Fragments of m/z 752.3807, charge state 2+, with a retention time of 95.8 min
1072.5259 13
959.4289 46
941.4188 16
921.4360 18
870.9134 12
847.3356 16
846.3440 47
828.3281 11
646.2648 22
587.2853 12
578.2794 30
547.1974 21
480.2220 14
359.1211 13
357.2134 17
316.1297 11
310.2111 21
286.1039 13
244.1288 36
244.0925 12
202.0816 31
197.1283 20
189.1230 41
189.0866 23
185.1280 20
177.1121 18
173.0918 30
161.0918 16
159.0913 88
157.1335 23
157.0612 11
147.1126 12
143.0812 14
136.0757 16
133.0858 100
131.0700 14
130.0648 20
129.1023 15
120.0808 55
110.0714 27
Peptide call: STDQDVAELITAAIG, probability 0.99
Chemical formula: C63H106N16O26; Monoisotopic mass: 1502.7464 Da; Matched intensity: 32%; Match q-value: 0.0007; Order taken from the database: S1-T2, D3-D5, A7-E8, I10-A13, I14-G15
Explained peaks:
ion	m/z
a2	161.0918
b2	189.0866
y2	189.1230
internal TAA	244.1288
b3-18	286.1039
internal ITAA	357.2134
internal DQD	359.1211
b5	547.1974
b6	646.2648
b8-18	828.3281
b8	846.3440
b9-18	941.4188
b9	959.4289

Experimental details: The sample was taken from Drosophila melanogaster. For digestion, trypsin was used. Fragmentation: HCD; instrument: Q Exactive.